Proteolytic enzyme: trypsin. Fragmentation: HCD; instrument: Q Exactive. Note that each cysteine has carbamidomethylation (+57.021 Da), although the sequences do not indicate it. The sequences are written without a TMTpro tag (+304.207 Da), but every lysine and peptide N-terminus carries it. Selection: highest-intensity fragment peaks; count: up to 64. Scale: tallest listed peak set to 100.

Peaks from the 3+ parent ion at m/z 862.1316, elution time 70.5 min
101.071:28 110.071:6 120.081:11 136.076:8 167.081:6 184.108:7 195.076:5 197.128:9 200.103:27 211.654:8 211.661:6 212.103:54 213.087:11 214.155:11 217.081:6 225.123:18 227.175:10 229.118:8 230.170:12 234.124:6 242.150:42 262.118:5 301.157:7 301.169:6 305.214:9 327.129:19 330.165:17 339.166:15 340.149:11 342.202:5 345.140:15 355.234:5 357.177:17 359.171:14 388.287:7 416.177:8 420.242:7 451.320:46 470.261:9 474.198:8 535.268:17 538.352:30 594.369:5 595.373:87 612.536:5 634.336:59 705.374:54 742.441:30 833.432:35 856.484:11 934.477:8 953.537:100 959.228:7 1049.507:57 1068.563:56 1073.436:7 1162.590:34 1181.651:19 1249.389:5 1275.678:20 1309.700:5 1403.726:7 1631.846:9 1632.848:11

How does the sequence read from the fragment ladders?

Neutral mass 2583.373 Da (precursor m/z 862.1316, 3+).

Reading the y ions from the C-terminus, with water plus a proton (19.018) as the start:
y1 451.320: +432.302 = K(+304.21)
y2 538.352: +87.032 = S
y3 595.373: +57.021 = G
y4 742.441: +147.068 = F
y5 856.484: +114.043 = N
y6 953.537: +97.053 = P
y7 1068.563: +115.026 = D
y8 1181.651: +113.088 = L/I
y9 1309.700: +128.049 = Q
From the end of the y ladder to the whole peptide (MH+): 1274.68 = a gap, not read here

With a proton (1.007) as the starting point, the b ladder from the N-terminus reads:
b1 420.242: +419.235 = D with the terminal +304.21
b2 535.268: +115.026 = D
b3 634.336: +99.068 = V
b4 705.374: +71.038 = A
b5 833.432: +128.058 = Q
b6 934.477: +101.045 = T
b7 1049.507: +115.030 = D
b8 1162.590: +113.083 = L/I
b9 1275.678: +113.088 = L/I
b10 1403.726: +128.048 = Q
b12 1631.846: +228.120 = a gap, perhaps D + L/I, or E + V

The spectrum matches DDVAQTDLLQIDPNFGSK, whose calculated mass is 2583.368 Da. The mass differences alone cannot distinguish L from I.

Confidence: 0.99
Fragment assignments: 953.537 is y(6), 595.373 is y(3), 634.336 is b(3), 1049.507 is b(7), 1068.563 is y(7), 705.374 is b(4), 212.103 is int. PN, 451.320 is y(1), 242.150 is int. LQ, 833.432 is b(5), 1162.590 is b(8), 742.441 is y(4), 538.352 is y(2), 101.071 is Imm-Q, 200.103 is int. AQ, 1275.678 is b(9), 327.129 is int. DPN, 1181.651 is y(8), 535.268 is b(2), 330.165 is int. TDL, 357.177 is int. QID, 345.140 is int. QTD, 359.171 is int. PNF, 214.155 is int. LQ-CO, 213.087 is int. DP, 120.081 is Imm-F, 856.484 is y(5), 1632.848 is b(12) 13C, 227.175 is int. LL, 1631.846 is b(12), 470.261 is int. DLLQ, 305.214 is cleaved tag, 934.477 is b(6), 416.177 is int. AQTD, 229.118 is int. DL, 474.198 is int. DPNF, 420.242 is b(1), 1403.726 is b(10), 184.108 is int. PN-CO, 234.124 is int. NF-CO, 217.081 is int. TD, 262.118 is int. NF, 342.202 is int. DLL, 355.234 is int. LLQ, 1309.700 is y(9)